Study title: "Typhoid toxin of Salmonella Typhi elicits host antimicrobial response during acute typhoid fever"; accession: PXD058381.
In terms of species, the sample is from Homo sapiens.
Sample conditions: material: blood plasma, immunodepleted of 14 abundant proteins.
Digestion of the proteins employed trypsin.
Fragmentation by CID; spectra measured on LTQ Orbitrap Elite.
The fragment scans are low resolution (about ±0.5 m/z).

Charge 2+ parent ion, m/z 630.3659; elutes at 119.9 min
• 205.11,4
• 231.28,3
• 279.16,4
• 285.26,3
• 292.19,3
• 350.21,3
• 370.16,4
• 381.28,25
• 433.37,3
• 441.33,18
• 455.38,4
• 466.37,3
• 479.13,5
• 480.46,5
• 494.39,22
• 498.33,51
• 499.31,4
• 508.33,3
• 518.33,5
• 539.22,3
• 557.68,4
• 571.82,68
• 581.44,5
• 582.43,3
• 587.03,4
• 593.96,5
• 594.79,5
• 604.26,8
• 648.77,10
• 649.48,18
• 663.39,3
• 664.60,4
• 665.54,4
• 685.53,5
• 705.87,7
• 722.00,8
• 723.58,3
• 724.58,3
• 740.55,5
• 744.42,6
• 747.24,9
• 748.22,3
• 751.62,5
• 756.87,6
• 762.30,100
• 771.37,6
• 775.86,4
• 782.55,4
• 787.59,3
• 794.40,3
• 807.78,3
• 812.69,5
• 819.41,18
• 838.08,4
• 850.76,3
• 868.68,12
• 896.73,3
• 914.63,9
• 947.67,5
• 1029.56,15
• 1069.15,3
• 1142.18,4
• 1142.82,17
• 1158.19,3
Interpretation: DLYSGLIGPLIV (99%)
Mods: none; Chemical formula: C60H98N12O17; Explained intensity: 46%; Cleavages seen: 7 of 11; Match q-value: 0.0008; Source protein: Ceruloplasmin (CP, P00450); Neutral mass: 1258.717 Da; Cleavage: one end was not made by the enzyme; Stretches of unproven order: D1-Y3, G5-L6, P9-L10
Assignments:
• 205.11,4 = none
• 231.28,3 = y2
• 279.16,4 = none
• 285.26,3 = none
• 292.19,3 = none
• 350.21,3 = none
• 370.16,4 = none
• 381.28,25 = none
• 433.37,3 = none
• 441.33,18 = y4
• 455.38,4 = none
• 466.37,3 = none
• 479.13,5 = b4
• 480.46,5 = none
• 494.39,22 = none
• 498.33,51 = y5
• 499.31,4 = y5+i
• 508.33,3 = a5
• 518.33,5 = b5-H2O
• 539.22,3 = none
• 557.68,4 = none
• 571.82,68 = none
• 581.44,5 = none
• 582.43,3 = none
• 587.03,4 = none
• 593.96,5 = none
• 594.79,5 = none
• 604.26,8 = none
• 648.77,10 = none
• 649.48,18 = b6
• 663.39,3 = none
• 664.60,4 = none
• 665.54,4 = none
• 685.53,5 = none
• 705.87,7 = none
• 722.00,8 = none
• 723.58,3 = none
• 724.58,3 = none
• 740.55,5 = none
• 744.42,6 = b7-H2O
• 747.24,9 = none
• 748.22,3 = none
• 751.62,5 = none
• 756.87,6 = none
• 762.30,100 = b7
• 771.37,6 = none
• 775.86,4 = none
• 782.55,4 = none
• 787.59,3 = none
• 794.40,3 = none
• 807.78,3 = none
• 812.69,5 = none
• 819.41,18 = b8
• 838.08,4 = none
• 850.76,3 = none
• 868.68,12 = y9
• 896.73,3 = none
• 914.63,9 = none
• 947.67,5 = none
• 1029.56,15 = b10
• 1069.15,3 = none
• 1142.18,4 = none
• 1142.82,17 = b11
• 1158.19,3 = none